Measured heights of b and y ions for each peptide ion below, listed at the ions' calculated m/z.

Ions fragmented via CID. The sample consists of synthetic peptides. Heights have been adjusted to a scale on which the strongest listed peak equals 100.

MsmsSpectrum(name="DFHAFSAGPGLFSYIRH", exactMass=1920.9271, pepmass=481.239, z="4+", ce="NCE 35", peaks=[(142.425, 1, "y3^3"), (156.077, 3, "y1"), (200.584, 1, "b3^2"), (213.135, 1, "y3^2"), (236.103, 1, "b4^2"), (263.103, 1, "b2"), (294.666, 1, "y4^2"), (309.637, 3, "b5^2"), (312.178, 1, "y2"), (312.508, 1, "y7^3"), (331.515, 1, "y8^3"), (338.182, 2, "y5^2"), (353.153, 5, "b6^2"), (363.866, 100, "y9^3"), (382.873, 72, "y10^3"), (388.672, 12, "b7^2"), (400.162, 2, "b3"), (406.552, 14, "y11^3"), (411.716, 4, "y6^2"), (425.262, 3, "y3"), (435.563, 12, "y12^3"), (465.709, 3, "b9^2"), (468.259, 2, "y7^2"), (471.199, 1, "b4"), (494.220, 2, "b10^2"), (496.769, 25, "y8^2"), (508.265, 1, "y14^3"), (545.296, 85, "y9^2"), (550.762, 3, "b11^2"), (573.806, 66, "y10^2"), (588.325, 3, "y4"), (589.626, 2, "b16^3"), (602.974, 1, "y16^3"), (609.325, 21, "y11^2"), (618.267, 7, "b5"), (624.296, 1, "b12^2"), (652.841, 20, "y12^2"), (675.357, 3, "y5"), (705.299, 6, "b6"), (726.375, 1, "y13^2"), (749.344, 1, "b14^2"), (776.336, 8, "b7"), (822.426, 1, "y6"), (830.423, 1, "y15^2"), (833.358, 13, "b8"), (883.936, 1, "b16^2"), (930.410, 1, "b9"), (935.510, 1, "y7"), (987.432, 1, "b10"), (992.531, 1, "y8"), (1089.584, 1, "y9"), (1100.516, 1, "b11"), (1146.605, 1, "y10")])

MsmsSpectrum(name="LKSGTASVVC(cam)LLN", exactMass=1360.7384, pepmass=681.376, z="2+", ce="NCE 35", peaks=[(242.186, 12, "b2"), (246.145, 21, "y2"), (329.218, 3, "b3"), (359.229, 12, "y3"), (386.240, 2, "b4"), (422.250, 1, "b9^2"), (487.287, 10, "b5"), (502.266, 14, "b10^2"), (519.260, 61, "y4"), (558.325, 49, "b6"), (558.808, 49, "b11^2"), (615.350, 49, "b12^2"), (618.328, 45, "y5"), (624.834, 9, "y12^2"), (645.357, 25, "b7"), (717.396, 13, "y6"), (744.425, 62, "b8"), (804.428, 19, "y7"), (843.493, 100, "b9"), (875.466, 13, "y8"), (976.513, 2, "y9"), (1003.524, 34, "b10"), (1033.535, 3, "y10"), (1116.608, 71, "b11"), (1120.567, 30, "y11"), (1229.692, 34, "b12")])

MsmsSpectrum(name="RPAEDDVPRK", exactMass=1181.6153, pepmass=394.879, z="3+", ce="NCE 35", peaks=[(147.113, 2, "y1"), (200.637, 13, "y3^2"), (227.624, 1, "b4^2"), (250.171, 100, "y4^2"), (254.161, 17, "b2"), (285.138, 3, "b5^2"), (303.214, 2, "y2"), (307.685, 28, "y5^2"), (325.198, 3, "b3"), (342.651, 11, "b6^2"), (365.198, 23, "y6^2"), (392.185, 1, "b7^2"), (400.267, 54, "y3"), (440.712, 1, "b8^2"), (454.241, 15, "b4"), (465.238, 10, "y8^2"), (499.335, 5, "y4"), (513.764, 3, "y9^2"), (518.762, 3, "b9^2"), (569.268, 20, "b5"), (614.362, 1, "y5"), (684.295, 72, "b6"), (729.389, 1, "y6"), (783.363, 3, "b7"), (1026.521, 1, "y9")])

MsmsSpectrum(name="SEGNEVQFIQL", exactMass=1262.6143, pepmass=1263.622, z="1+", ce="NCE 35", peaks=[(373.245, 1, "y3"), (517.189, 7, "b5"), (616.257, 7, "b6"), (648.372, 9, "y5"), (744.316, 14, "b7"), (747.440, 3, "y6"), (876.483, 5, "y7"), (891.384, 23, "b8"), (990.525, 1, "y8"), (1004.468, 100, "b9"), (1047.547, 4, "y9"), (1132.527, 56, "b10")])

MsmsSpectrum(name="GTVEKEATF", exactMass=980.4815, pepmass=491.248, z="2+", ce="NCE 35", peaks=[(159.076, 6, "b2"), (166.086, 33, "y1"), (258.145, 4, "b3"), (267.134, 25, "y2"), (298.158, 1, "y5^2"), (322.666, 1, "b6^2"), (338.171, 3, "y3"), (358.185, 1, "b7^2"), (387.187, 15, "b4"), (408.709, 12, "b8^2"), (412.213, 100, "y7^2"), (462.737, 3, "y8^2"), (467.214, 5, "y4"), (515.282, 4, "b5"), (595.309, 29, "y5"), (644.325, 5, "b6"), (715.362, 31, "b7"), (724.351, 53, "y6"), (816.410, 76, "b8"), (823.420, 29, "y7")])

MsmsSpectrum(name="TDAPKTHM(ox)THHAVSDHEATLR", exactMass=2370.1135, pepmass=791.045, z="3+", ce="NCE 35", peaks=[(288.119, 3, "b3"), (288.203, 3, "y2"), (363.698, 10, "y6^2"), (385.172, 3, "b4"), (389.251, 1, "y3"), (421.212, 1, "y7^2"), (460.288, 26, "y4"), (464.728, 5, "y8^2"), (513.267, 4, "b5"), (514.262, 8, "y9^2"), (549.781, 19, "y10^2"), (568.761, 2, "b10^2"), (589.330, 11, "y5"), (614.314, 26, "b6"), (618.310, 56, "y11^2"), (637.291, 31, "b11^2"), (672.809, 38, "b12^2"), (686.839, 23, "y12^2"), (722.344, 50, "b13^2"), (726.389, 100, "y6"), (737.363, 22, "y13^2"), (810.881, 22, "y14^2"), (823.373, 72, "b15^2"), (841.416, 17, "y7"), (879.410, 65, "y15^2"), (891.902, 6, "b16^2"), (898.409, 36, "b8"), (928.448, 75, "y8"), (929.934, 76, "y16^2"), (956.424, 19, "b17^2"), (991.942, 8, "b18^2"), (993.982, 26, "y17^2"), (999.456, 1, "b9"), (1027.517, 73, "y9"), (1042.466, 58, "b19^2"), (1042.508, 58, "y18^2"), (1078.027, 6, "y19^2"), (1098.554, 79, "y10"), (1136.515, 14, "b10"), (1235.613, 21, "y11"), (1273.574, 1, "b11"), (1645.739, 1, "b15")])

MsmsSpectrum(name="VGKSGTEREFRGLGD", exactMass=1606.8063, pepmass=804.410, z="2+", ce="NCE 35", peaks=[(285.192, 3, "b3"), (304.150, 2, "y3"), (330.172, 1, "b7^2"), (361.172, 1, "y4"), (372.224, 4, "b4"), (397.196, 1, "y7^2"), (408.222, 1, "b8^2"), (429.246, 2, "b5"), (475.246, 5, "y8^2"), (517.273, 6, "y5"), (530.293, 2, "b6"), (539.767, 3, "y9^2"), (546.278, 1, "b10^2"), (590.291, 2, "y10^2"), (618.802, 8, "y11^2"), (624.328, 47, "b11^2"), (652.839, 5, "b12^2"), (659.336, 13, "b7"), (662.318, 13, "y12^2"), (664.341, 57, "y6"), (709.381, 13, "b13^2"), (726.365, 12, "y13^2"), (737.892, 100, "b14^2"), (754.876, 7, "y14^2"), (793.384, 9, "y7"), (815.437, 6, "b8"), (944.480, 45, "b9"), (949.485, 13, "y8"), (1078.528, 1, "y9"), (1091.548, 5, "b10"), (1179.575, 1, "y10"), (1236.597, 1, "y11"), (1247.649, 1, "b11"), (1304.671, 1, "b12"), (1323.629, 1, "y12"), (1417.755, 1, "b13"), (1451.724, 1, "y13"), (1474.776, 1, "b14")])

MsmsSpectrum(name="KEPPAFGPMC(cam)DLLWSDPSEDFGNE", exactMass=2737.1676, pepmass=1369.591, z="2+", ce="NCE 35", peaks=[(452.250, 1, "b4"), (466.193, 4, "y4"), (523.287, 5, "b5"), (581.220, 4, "y5"), (670.356, 11, "b6"), (672.310, 2, "b12^2"), (710.263, 3, "y6"), (727.377, 6, "b7"), (797.295, 2, "y7"), (824.430, 1, "b8"), (865.407, 1, "b15^2"), (894.348, 100, "y8"), (922.921, 1, "b16^2"), (955.471, 6, "b9"), (971.447, 1, "b17^2"), (1009.375, 18, "y9"), (1014.963, 1, "b18^2"), (1079.485, 15, "b19^2"), (1096.406, 28, "y10"), (1115.501, 5, "b10"), (1230.528, 17, "b11"), (1282.486, 51, "y11"), (1296.064, 1, "b23^2"), (1343.612, 13, "b12"), (1395.570, 7, "y12"), (1456.696, 52, "b13"), (1508.654, 5, "y13"), (1623.681, 1, "y14"), (1642.776, 38, "b14"), (1729.808, 14, "b15"), (1783.712, 1, "y15"), (1844.835, 43, "b16"), (1914.752, 1, "y16"), (1941.887, 1, "b17")])

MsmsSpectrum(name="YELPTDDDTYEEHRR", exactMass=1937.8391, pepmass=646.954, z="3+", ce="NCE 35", peaks=[(234.643, 1, "y3^2"), (293.113, 24, "b2"), (299.164, 1, "y4^2"), (331.220, 1, "y2"), (363.686, 1, "y5^2"), (406.197, 9, "b3"), (445.217, 1, "y6^2"), (468.279, 1, "y3"), (503.250, 1, "b4"), (553.255, 2, "y8^2"), (597.322, 1, "y4"), (604.298, 1, "b5"), (610.768, 2, "y9^2"), (668.282, 1, "y10^2"), (719.325, 4, "b6"), (726.364, 1, "y5"), (767.332, 100, "y12^2"), (804.820, 1, "b13^2"), (823.874, 63, "y13^2"), (834.352, 1, "b7"), (888.395, 3, "y14^2"), (889.427, 1, "y6"), (949.379, 1, "b8"), (990.475, 1, "y7"), (1050.426, 1, "b9"), (1105.502, 1, "y8"), (1471.575, 1, "b12")])

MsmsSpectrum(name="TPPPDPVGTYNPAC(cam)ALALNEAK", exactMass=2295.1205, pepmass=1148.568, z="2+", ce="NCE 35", peaks=[(347.193, 1, "y3"), (393.213, 1, "b4"), (461.235, 2, "y4"), (508.240, 8, "b5"), (574.320, 2, "y5"), (579.303, 1, "y11^2"), (605.293, 1, "b6"), (636.324, 1, "y12^2"), (645.357, 4, "y6"), (704.361, 2, "b7"), (717.856, 1, "y13^2"), (758.441, 2, "y7"), (761.383, 1, "b8"), (796.891, 1, "y15^2"), (829.478, 2, "y8"), (846.425, 1, "y16^2"), (862.430, 1, "b9"), (894.951, 4, "y17^2"), (952.465, 1, "y18^2"), (989.508, 3, "y9"), (1000.991, 1, "y19^2"), (1025.494, 1, "b10"), (1049.517, 100, "y20^2"), (1060.546, 1, "y10"), (1098.044, 12, "y21^2"), (1139.537, 2, "b11"), (1157.598, 6, "y11"), (1236.589, 1, "b12"), (1271.641, 4, "y12"), (1307.627, 2, "b13"), (1434.705, 3, "y13"), (1467.657, 1, "b14"), (1535.752, 2, "y14"), (1538.694, 1, "b15"), (1592.774, 10, "y15"), (1651.778, 3, "b16"), (1691.842, 1, "y16"), (1722.816, 2, "b17"), (1788.895, 29, "y17"), (1835.900, 1, "b18"), (1903.922, 1, "y18"), (1949.943, 1, "b19")])

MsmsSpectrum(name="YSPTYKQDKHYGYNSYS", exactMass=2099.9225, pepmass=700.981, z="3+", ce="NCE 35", peaks=[(251.103, 7, "b2"), (269.113, 2, "y2"), (348.155, 1, "b3"), (356.145, 1, "y3"), (434.714, 1, "b7^2"), (449.203, 1, "b4"), (470.188, 1, "y4"), (492.227, 1, "b8^2"), (495.701, 1, "y8^2"), (556.275, 1, "b9^2"), (559.749, 2, "y9^2"), (612.266, 27, "b5"), (624.804, 1, "b10^2"), (633.251, 1, "y5"), (681.291, 1, "y11^2"), (690.273, 1, "y6"), (706.336, 2, "b11^2"), (734.846, 1, "b12^2"), (740.361, 1, "b6"), (745.339, 1, "y12^2"), (816.378, 6, "b13^2"), (826.871, 2, "y13^2"), (853.336, 1, "y7"), (868.420, 1, "b7"), (873.400, 50, "b14^2"), (877.394, 2, "y14^2"), (916.916, 76, "b15^2"), (925.921, 100, "y15^2"), (969.437, 5, "y16^2"), (983.447, 4, "b8"), (990.395, 6, "y8"), (998.447, 34, "b16^2"), (1111.542, 1, "b9"), (1118.490, 1, "y9"), (1233.517, 1, "y10"), (1248.601, 1, "b10"), (1361.576, 1, "y11"), (1411.664, 1, "b11"), (1489.671, 1, "y12"), (1652.734, 1, "y13")])

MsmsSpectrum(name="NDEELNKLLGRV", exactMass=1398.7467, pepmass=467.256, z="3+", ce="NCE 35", peaks=[(222.650, 9, "y4^2"), (230.077, 5, "b2"), (274.187, 19, "y2"), (279.192, 7, "y5^2"), (331.209, 64, "y3"), (343.240, 12, "y6^2"), (359.120, 17, "b3"), (400.261, 30, "y7^2"), (422.196, 51, "b7^2"), (444.293, 100, "y4"), (456.803, 37, "y8^2"), (478.738, 24, "b8^2"), (488.162, 11, "b4"), (521.324, 40, "y9^2"), (535.280, 35, "b9^2"), (557.377, 18, "y5"), (563.791, 4, "b10^2"), (585.846, 30, "y10^2"), (601.246, 2, "b5"), (641.841, 24, "b11^2"), (643.359, 42, "y11^2"), (685.472, 4, "y6"), (715.289, 28, "b6"), (799.515, 2, "y7"), (843.384, 13, "b7"), (912.599, 5, "y8"), (956.468, 6, "b8")])

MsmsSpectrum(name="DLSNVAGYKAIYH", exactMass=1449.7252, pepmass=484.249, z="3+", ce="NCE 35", peaks=[(156.077, 3, "y1"), (160.074, 1, "y2^2"), (229.118, 9, "b2"), (252.134, 1, "y4^2"), (316.150, 2, "b3"), (316.182, 2, "y5^2"), (319.140, 1, "y2"), (397.713, 1, "y6^2"), (426.224, 3, "y7^2"), (430.193, 4, "b4"), (432.224, 1, "y3"), (461.743, 8, "y8^2"), (474.743, 21, "b9^2"), (503.261, 1, "y4"), (510.261, 1, "b10^2"), (511.277, 3, "y9^2"), (529.262, 1, "b5"), (568.298, 7, "y10^2"), (600.299, 1, "b6"), (611.814, 100, "y11^2"), (631.356, 1, "y5"), (648.335, 1, "b12^2"), (657.320, 1, "b7"), (668.356, 1, "y12^2"), (794.420, 1, "y6"), (820.384, 1, "b8"), (851.441, 1, "y7"), (922.478, 1, "y8"), (1019.516, 1, "b10")])

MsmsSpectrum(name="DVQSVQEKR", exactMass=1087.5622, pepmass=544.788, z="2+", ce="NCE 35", peaks=[(175.119, 13, "y1"), (280.661, 1, "y4^2"), (303.214, 100, "y2"), (330.195, 2, "y5^2"), (343.161, 1, "b3"), (430.193, 19, "b4"), (432.257, 37, "y3"), (487.275, 4, "y8^2"), (529.262, 7, "b5"), (560.315, 1, "y4"), (657.320, 6, "b6"), (659.383, 92, "y5"), (746.416, 1, "y6"), (786.363, 14, "b7"), (874.474, 1, "y7"), (914.458, 5, "b8")])